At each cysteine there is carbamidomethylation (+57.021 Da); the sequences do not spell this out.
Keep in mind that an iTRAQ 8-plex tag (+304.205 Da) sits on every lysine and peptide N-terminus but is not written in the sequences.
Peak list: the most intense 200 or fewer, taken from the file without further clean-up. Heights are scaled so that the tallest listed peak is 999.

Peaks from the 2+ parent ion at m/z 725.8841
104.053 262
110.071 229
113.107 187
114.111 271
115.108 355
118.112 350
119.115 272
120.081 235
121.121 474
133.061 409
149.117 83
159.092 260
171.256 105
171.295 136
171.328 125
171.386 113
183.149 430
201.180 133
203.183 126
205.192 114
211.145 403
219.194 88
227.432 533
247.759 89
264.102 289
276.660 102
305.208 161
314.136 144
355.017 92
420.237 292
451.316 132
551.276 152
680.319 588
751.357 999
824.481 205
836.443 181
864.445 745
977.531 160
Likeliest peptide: DMEALLPLMN
Probability: 99%
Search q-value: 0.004
Order not shown by the fragments: P7-L8
Ions assigned: y1 133.061, y2 264.102, b1 420.237, b2 551.276, b3 680.319, b4 751.357, b5 864.445, b6 977.531, a5 836.443, internal LP-CO 183.149, internal LP 211.145, immonium M 104.053, reporter ion 113.107, reporter ion 114.111, reporter ion 115.108, reporter ion 118.112, reporter ion 119.115, reporter ion 121.121

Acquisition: Source species: Capra hircus. Conditions of this sample: strain: Anhui white goat; material: ovary; itraq mix: prepubertal and pubertal ovaries. Digestion was done with trypsin. Data were collected on Q Exactive HF.